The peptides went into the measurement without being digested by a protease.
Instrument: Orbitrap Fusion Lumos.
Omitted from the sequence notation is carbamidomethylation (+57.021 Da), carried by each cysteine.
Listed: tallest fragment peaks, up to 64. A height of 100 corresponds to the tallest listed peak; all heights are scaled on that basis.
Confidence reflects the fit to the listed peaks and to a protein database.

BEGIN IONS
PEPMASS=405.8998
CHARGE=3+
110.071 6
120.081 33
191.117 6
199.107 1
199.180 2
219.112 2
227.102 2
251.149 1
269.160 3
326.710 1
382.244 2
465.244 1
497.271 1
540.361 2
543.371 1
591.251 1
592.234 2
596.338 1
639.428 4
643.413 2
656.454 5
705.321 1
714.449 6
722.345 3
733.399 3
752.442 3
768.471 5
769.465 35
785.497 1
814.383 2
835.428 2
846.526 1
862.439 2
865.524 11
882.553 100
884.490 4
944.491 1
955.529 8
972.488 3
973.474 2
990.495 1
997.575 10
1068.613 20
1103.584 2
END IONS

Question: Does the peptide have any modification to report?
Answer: Nope.

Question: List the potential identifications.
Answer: FADPEVLRRL 99%

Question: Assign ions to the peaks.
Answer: y7 at 882.553, Imm-F at 120.081, y9 at 1068.613, y7-17 at 865.524, y8 at 997.575, a2 at 191.117, y5 at 656.454, y6-17 at 768.471, y5-17 at 639.428, y4-17 at 540.361, b2 at 219.112, internal PE at 227.102, y6 at 785.497, internal PE-28 at 199.107

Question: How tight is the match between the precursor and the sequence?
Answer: theoretical_mz=405.8997; error=+0.3 ppm.